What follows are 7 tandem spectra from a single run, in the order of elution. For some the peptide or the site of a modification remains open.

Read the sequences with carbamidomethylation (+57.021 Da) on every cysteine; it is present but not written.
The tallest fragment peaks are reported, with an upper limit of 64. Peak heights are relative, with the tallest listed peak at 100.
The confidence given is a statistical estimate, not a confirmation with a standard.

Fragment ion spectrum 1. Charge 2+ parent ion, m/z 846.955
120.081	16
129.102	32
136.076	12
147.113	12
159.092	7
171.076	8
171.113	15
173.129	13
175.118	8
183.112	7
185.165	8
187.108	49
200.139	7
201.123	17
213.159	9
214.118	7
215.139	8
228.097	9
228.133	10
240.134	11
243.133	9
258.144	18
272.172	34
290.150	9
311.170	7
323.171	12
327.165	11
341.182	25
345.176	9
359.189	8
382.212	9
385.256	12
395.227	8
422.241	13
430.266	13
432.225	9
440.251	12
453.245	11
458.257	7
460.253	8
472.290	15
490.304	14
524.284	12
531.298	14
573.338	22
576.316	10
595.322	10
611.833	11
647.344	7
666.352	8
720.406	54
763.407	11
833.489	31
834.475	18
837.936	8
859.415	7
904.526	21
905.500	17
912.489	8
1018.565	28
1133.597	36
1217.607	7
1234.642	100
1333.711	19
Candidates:
#1 LGSTVTDNAIFTSLPR at M+1 | very strong, 99%
Explained intensity: 58%; Taxon: Psylliodes chrysocephalus
Peak annotations:
120.081	16	imm. F
129.102	32	unassigned
136.076	12	unassigned
147.113	12	unassigned
159.092	7	unassigned
171.076	8	unassigned
171.113	15	b2
173.129	13	int TV-CO
175.118	8	y1
183.112	7	int TV-H2O
185.165	8	unassigned
187.108	49	unassigned
200.139	7	unassigned
201.123	17	int TV
213.159	9	unassigned
214.118	7	unassigned
215.139	8	unassigned
228.097	9	unassigned
228.133	10	unassigned
240.134	11	b3-H2O
243.133	9	unassigned
258.144	18	b3
272.172	34	y2
290.150	9	unassigned
311.170	7	unassigned
323.171	12	unassigned
327.165	11	unassigned
341.182	25	b4-H2O
345.176	9	int GSTV
359.189	8	b4
382.212	9	unassigned
385.256	12	y3
395.227	8	unassigned
422.241	13	unassigned
430.266	13	a5
432.225	9	unassigned
440.251	12	b5-H2O
453.245	11	unassigned
458.257	7	b5
460.253	8	unassigned
472.290	15	y4
490.304	14	unassigned
524.284	12	unassigned
531.298	14	unassigned
573.338	22	y5
576.316	10	unassigned
595.322	10	unassigned
611.833	11	unassigned
647.344	7	unassigned
666.352	8	unassigned
720.406	54	y6
763.407	11	unassigned
833.489	31	y7
834.475	18	unassigned
837.936	8	precursor-NH3++
859.415	7	b9
904.526	21	y8
905.500	17	unassigned
912.489	8	unassigned
1018.565	28	y9
1133.597	36	y10
1217.607	7	y11-NH3
1234.642	100	y11
1333.711	19	y12

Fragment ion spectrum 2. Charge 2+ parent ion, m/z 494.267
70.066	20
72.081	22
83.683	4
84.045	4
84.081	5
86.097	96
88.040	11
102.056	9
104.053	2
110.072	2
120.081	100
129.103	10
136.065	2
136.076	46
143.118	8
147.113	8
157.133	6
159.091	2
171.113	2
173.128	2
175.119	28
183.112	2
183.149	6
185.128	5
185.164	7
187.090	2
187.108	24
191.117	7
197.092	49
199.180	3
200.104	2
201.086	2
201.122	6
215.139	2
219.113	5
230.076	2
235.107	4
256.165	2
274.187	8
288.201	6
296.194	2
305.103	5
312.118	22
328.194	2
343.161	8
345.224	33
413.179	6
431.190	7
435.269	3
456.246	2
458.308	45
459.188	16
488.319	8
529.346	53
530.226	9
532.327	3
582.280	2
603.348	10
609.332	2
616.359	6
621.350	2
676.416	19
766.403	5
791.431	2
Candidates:
#1 VN[Ammonia-loss]DFALAVR | moderate, 75%
Peak annotations:
70.066	20	unassigned
72.081	22	imm. V
83.683	4	unassigned
84.045	4	unassigned
84.081	5	unassigned
86.097	96	imm. L/I
88.040	11	imm. D
102.056	9	unassigned
104.053	2	unassigned
110.072	2	unassigned
120.081	100	imm. F
129.103	10	unassigned
136.065	2	unassigned
136.076	46	unassigned
143.118	8	int AV-CO
147.113	8	unassigned
157.133	6	int AL-CO
159.091	2	unassigned
171.113	2	int AV
173.128	2	unassigned
175.119	28	y1
183.112	2	unassigned
183.149	6	unassigned
185.128	5	int AL
185.164	7	unassigned
187.090	2	unassigned
187.108	24	unassigned
191.117	7	int FA-CO
197.092	49	b2
199.180	3	unassigned
200.104	2	unassigned
201.086	2	unassigned
201.122	6	unassigned
215.139	2	unassigned
219.113	5	int FA
230.076	2	unassigned
235.107	4	unassigned
256.165	2	int ALA
274.187	8	y2
288.201	6	unassigned
296.194	2	unassigned
305.103	5	unassigned
312.118	22	b3
328.194	2	y3-NH3
343.161	8	unassigned
345.224	33	y3
413.179	6	unassigned
431.190	7	a4
435.269	3	unassigned
456.246	2	unassigned
458.308	45	y4
459.188	16	b4
488.319	8	unassigned
529.346	53	y5
530.226	9	b5
532.327	3	unassigned
582.280	2	unassigned
603.348	10	unassigned
609.332	2	unassigned
616.359	6	unassigned
621.350	2	unassigned
676.416	19	y6
766.403	5	unassigned
791.431	2	unassigned

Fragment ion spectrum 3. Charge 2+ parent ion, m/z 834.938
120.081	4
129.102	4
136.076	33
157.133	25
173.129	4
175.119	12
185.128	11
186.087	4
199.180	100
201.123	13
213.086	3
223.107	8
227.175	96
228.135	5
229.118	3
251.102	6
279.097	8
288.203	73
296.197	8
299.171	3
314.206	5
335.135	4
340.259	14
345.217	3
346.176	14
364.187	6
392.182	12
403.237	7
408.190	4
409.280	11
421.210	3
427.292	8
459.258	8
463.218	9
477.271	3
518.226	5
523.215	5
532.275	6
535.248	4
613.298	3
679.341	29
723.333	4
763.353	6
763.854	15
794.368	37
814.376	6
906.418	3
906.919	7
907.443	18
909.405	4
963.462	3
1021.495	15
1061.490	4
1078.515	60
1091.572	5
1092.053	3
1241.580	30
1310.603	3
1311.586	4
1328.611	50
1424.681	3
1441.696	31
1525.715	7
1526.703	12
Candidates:
#1 LILSYGNIDFEDIR at M+1 | very strong, 99%
Explained intensity: 77%; Taxon: Psylliodes chrysocephalus
Peak annotations:
120.081	4	imm. F
129.102	4	unassigned
136.076	33	imm. Y
157.133	25	unassigned
173.129	4	int LS-CO
175.119	12	y1
185.128	11	unassigned
186.087	4	unassigned
199.180	100	a2
201.123	13	int LS
213.086	3	unassigned
223.107	8	int SY-CO
227.175	96	b2
228.135	5	int NI
229.118	3	int ID
251.102	6	int SY
279.097	8	unassigned
288.203	73	y2
296.197	8	int ILS-H2O
299.171	3	unassigned
314.206	5	int ILS
335.135	4	int YGN
340.259	14	b3
345.217	3	unassigned
346.176	14	int LSY-H2O
364.187	6	int LSY
392.182	12	unassigned
403.237	7	unassigned
408.190	4	unassigned
409.280	11	b4-H2O
421.210	3	int LSYG
427.292	8	b4
459.258	8	unassigned
463.218	9	unassigned
477.271	3	int ILSY
518.226	5	unassigned
523.215	5	unassigned
532.275	6	y4
535.248	4	unassigned
613.298	3	unassigned
679.341	29	y5
723.333	4	unassigned
763.353	6	unassigned
763.854	15	unassigned
794.368	37	y6
814.376	6	unassigned
906.418	3	unassigned
906.919	7	unassigned
907.443	18	unassigned
909.405	4	unassigned
963.462	3	unassigned
1021.495	15	y8
1061.490	4	y9-NH3
1078.515	60	y9
1091.572	5	unassigned
1092.053	3	unassigned
1241.580	30	y10
1310.603	3	y11-H2O
1311.586	4	y11-NH3
1328.611	50	y11
1424.681	3	y12-NH3
1441.696	31	y12
1525.715	7	unassigned
1526.703	12	unassigned

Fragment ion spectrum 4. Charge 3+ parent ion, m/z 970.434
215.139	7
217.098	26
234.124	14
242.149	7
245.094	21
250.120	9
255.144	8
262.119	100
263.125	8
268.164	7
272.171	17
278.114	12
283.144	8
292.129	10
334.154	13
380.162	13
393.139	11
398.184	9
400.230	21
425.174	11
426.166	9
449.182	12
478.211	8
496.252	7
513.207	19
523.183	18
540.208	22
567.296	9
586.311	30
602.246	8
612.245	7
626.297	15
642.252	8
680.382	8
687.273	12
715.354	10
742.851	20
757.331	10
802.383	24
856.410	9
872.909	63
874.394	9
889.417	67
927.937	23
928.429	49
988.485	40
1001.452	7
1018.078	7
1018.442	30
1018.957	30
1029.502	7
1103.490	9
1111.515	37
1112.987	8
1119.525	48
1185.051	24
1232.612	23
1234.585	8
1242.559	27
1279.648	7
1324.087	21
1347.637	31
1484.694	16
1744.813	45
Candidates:
#1 FNYDFWYQPYHDIMVSSEWGAPR at M+1 | very strong, 99%
Explained intensity: 79%; Taxon: Psylliodes chrysocephalus
Peak annotations:
215.139	7	unassigned
217.098	26	unassigned
234.124	14	a2
242.149	7	unassigned
245.094	21	b2-NH3
250.120	9	int NY-CO
255.144	8	y2-NH3
262.119	100	b2
263.125	8	unassigned
268.164	7	unassigned
272.171	17	y2
278.114	12	int NY
283.144	8	unassigned
292.129	10	int YQ
334.154	13	int FW
380.162	13	unassigned
393.139	11	int NYD
398.184	9	int PYH
400.230	21	y4
425.174	11	unassigned
426.166	9	int YDF
449.182	12	int DFW
478.211	8	int WYQ
496.252	7	unassigned
513.207	19	int PYHD
523.183	18	b4-NH3
540.208	22	b4
567.296	9	unassigned
586.311	30	y5
602.246	8	unassigned
612.245	7	int YDFW
626.297	15	int PYHDI
642.252	8	unassigned
680.382	8	unassigned
687.273	12	b5
715.354	10	y6
742.851	20	y13++
757.331	10	int PYHDIM
802.383	24	y7
856.410	9	unassigned
872.909	63	y15++
874.394	9	unassigned
889.417	67	y8
927.937	23	y16-H2O++
928.429	49	y16-NH3++
988.485	40	y9
1001.452	7	unassigned
1018.078	7	unassigned
1018.442	30	unassigned
1018.957	30	unassigned
1029.502	7	unassigned
1103.490	9	unassigned
1111.515	37	y18++
1112.987	8	unassigned
1119.525	48	y10
1185.051	24	y19++
1232.612	23	y11
1234.585	8	unassigned
1242.559	27	y20++
1279.648	7	unassigned
1324.087	21	y21++
1347.637	31	y12
1484.694	16	y13
1744.813	45	y15

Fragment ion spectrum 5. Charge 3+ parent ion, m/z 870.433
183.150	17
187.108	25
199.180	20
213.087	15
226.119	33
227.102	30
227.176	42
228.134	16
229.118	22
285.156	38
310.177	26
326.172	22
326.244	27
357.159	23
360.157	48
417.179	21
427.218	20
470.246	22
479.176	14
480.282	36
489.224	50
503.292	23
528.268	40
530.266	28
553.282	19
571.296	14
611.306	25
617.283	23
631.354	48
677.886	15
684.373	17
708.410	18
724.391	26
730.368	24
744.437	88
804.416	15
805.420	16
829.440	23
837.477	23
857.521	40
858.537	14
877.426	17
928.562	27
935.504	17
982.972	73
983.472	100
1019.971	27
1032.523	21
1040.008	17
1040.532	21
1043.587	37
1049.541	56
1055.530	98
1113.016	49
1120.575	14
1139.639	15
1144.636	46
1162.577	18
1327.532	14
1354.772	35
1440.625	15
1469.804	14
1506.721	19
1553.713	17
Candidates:
#1 LDMVAIPDFVSGAMEHWGLVTYR at M+2 | moderate, 75%
Peak annotations:
183.150	17	unassigned
187.108	25	unassigned
199.180	20	unassigned
213.087	15	unassigned
226.119	33	unassigned
227.102	30	unassigned
227.176	42	unassigned
228.134	16	unassigned
229.118	22	b2
285.156	38	unassigned
310.177	26	unassigned
326.172	22	unassigned
326.244	27	unassigned
357.159	23	unassigned
360.157	48	b3
417.179	21	unassigned
427.218	20	unassigned
470.246	22	unassigned
479.176	14	unassigned
480.282	36	unassigned
489.224	50	unassigned
503.292	23	unassigned
528.268	40	unassigned
530.266	28	b5
553.282	19	unassigned
571.296	14	unassigned
611.306	25	unassigned
617.283	23	unassigned
631.354	48	unassigned
677.886	15	unassigned
684.373	17	unassigned
708.410	18	y6
724.391	26	unassigned
730.368	24	unassigned
744.437	88	unassigned
804.416	15	unassigned
805.420	16	unassigned
829.440	23	unassigned
837.477	23	unassigned
857.521	40	unassigned
858.537	14	unassigned
877.426	17	unassigned
928.562	27	unassigned
935.504	17	unassigned
982.972	73	y17++
983.472	100	y17++ M+1
1019.971	27	unassigned
1032.523	21	unassigned
1040.008	17	unassigned
1040.532	21	unassigned
1043.587	37	unassigned
1049.541	56	unassigned
1055.530	98	unassigned
1113.016	49	unassigned
1120.575	14	unassigned
1139.639	15	unassigned
1144.636	46	unassigned
1162.577	18	unassigned
1327.532	14	unassigned
1354.772	35	unassigned
1440.625	15	unassigned
1469.804	14	unassigned
1506.721	19	y13
1553.713	17	unassigned

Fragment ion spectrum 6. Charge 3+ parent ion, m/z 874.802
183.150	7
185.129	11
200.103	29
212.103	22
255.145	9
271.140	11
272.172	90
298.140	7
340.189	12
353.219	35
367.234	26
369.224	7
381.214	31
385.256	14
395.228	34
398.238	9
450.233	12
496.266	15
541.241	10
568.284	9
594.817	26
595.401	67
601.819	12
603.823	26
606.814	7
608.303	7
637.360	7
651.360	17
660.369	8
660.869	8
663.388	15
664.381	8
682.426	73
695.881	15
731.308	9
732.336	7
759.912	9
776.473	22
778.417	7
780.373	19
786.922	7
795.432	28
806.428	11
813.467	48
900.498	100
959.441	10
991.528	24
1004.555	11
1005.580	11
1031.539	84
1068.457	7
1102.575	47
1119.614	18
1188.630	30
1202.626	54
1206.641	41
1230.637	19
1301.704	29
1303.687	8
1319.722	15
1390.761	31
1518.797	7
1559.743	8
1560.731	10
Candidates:
#1 ALELVHIVEDSLAQAMSMSPLLPR at M+2 | very strong, 99%
Explained intensity: 62%; Taxon: Psylliodes chrysocephalus
Peak annotations:
183.150	7	unassigned
185.129	11	b2
200.103	29	int AQ
212.103	22	unassigned
255.145	9	y2-NH3
271.140	11	int AQA
272.172	90	y2
298.140	7	unassigned
340.189	12	unassigned
353.219	35	unassigned
367.234	26	unassigned
369.224	7	unassigned
381.214	31	unassigned
385.256	14	y3
395.228	34	unassigned
398.238	9	unassigned
450.233	12	unassigned
496.266	15	unassigned
541.241	10	unassigned
568.284	9	unassigned
594.817	26	b11-H2O++
595.401	67	unassigned
601.819	12	unassigned
603.823	26	b11++
606.814	7	y11-H2O++
608.303	7	unassigned
637.360	7	unassigned
651.360	17	b12-H2O++
660.369	8	b12++
660.869	8	b12++ M+1
663.388	15	b6
664.381	8	unassigned
682.426	73	y6
695.881	15	b13++
731.308	9	unassigned
732.336	7	unassigned
759.912	9	b14++
776.473	22	b7
778.417	7	unassigned
780.373	19	unassigned
786.922	7	b15-NH3++
795.432	28	b15++
806.428	11	unassigned
813.467	48	y7
900.498	100	y8
959.441	10	unassigned
991.528	24	unassigned
1004.555	11	unassigned
1005.580	11	unassigned
1031.539	84	y9
1068.457	7	unassigned
1102.575	47	y10
1119.614	18	b10
1188.630	30	b11-H2O
1202.626	54	unassigned
1206.641	41	b11
1230.637	19	y11
1301.704	29	b12-H2O
1303.687	8	unassigned
1319.722	15	b12
1390.761	31	b13
1518.797	7	unassigned
1559.743	8	unassigned
1560.731	10	unassigned

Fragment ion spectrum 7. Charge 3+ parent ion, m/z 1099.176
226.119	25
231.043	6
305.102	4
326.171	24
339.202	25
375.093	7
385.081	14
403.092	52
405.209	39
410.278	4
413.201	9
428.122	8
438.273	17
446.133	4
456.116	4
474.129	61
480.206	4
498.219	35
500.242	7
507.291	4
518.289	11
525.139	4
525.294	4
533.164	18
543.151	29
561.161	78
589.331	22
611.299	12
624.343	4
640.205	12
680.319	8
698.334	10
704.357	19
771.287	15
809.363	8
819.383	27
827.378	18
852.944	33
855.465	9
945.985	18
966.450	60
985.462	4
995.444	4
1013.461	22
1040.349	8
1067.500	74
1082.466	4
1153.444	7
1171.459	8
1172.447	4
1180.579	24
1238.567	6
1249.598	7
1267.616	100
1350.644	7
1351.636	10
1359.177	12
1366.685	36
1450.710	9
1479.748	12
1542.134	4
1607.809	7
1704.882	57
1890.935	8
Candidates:
#1 CSN[Deamidated]GASPLDGDLSEWPQLVSLTFDDAITER at M+1 | strong, 90%
Explained intensity: 74%; Taxon: Psylliodes chrysocephalus
Peak annotations:
226.119	25	int PQ
231.043	6	unassigned
305.102	4	unassigned
326.171	24	int PLD
339.202	25	int PQL
375.093	7	unassigned
385.081	14	unassigned
403.092	52	b4-NH3
405.209	39	y3
410.278	4	unassigned
413.201	9	int SPLD
428.122	8	unassigned
438.273	17	int PQLV
446.133	4	unassigned
456.116	4	unassigned
474.129	61	b5-NH3
480.206	4	unassigned
498.219	35	int PLDGD
500.242	7	unassigned
507.291	4	unassigned
518.289	11	y4
525.139	4	unassigned
525.294	4	unassigned
533.164	18	unassigned
543.151	29	unassigned
561.161	78	b6-NH3
589.331	22	y5
611.299	12	int PLDGDL
624.343	4	unassigned
640.205	12	unassigned
680.319	8	unassigned
698.334	10	unassigned
704.357	19	y6
771.287	15	unassigned
809.363	8	unassigned
819.383	27	y7
827.378	18	unassigned
852.944	33	y15++
855.465	9	unassigned
945.985	18	y16++
966.450	60	y8
985.462	4	unassigned
995.444	4	unassigned
1013.461	22	unassigned
1040.349	8	unassigned
1067.500	74	y9
1082.466	4	unassigned
1153.444	7	unassigned
1171.459	8	b12-NH3
1172.447	4	unassigned
1180.579	24	y10
1238.567	6	unassigned
1249.598	7	y11-H2O
1267.616	100	y11
1350.644	7	y24-NH3++
1351.636	10	unassigned
1359.177	12	y24++
1366.685	36	y12
1450.710	9	unassigned
1479.748	12	unassigned
1542.134	4	unassigned
1607.809	7	unassigned
1704.882	57	y15
1890.935	8	unassigned

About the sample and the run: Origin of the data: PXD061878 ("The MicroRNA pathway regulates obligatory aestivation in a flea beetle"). Derived from Psylliodes chrysocephalus. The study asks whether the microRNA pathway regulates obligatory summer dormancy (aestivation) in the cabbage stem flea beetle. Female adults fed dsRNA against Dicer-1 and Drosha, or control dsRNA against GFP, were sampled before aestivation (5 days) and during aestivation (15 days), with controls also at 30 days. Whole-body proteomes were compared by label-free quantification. Proteolysis: trypsin. Tandem mass spectra were obtained on Q Exactive by means of HCD fragmentation.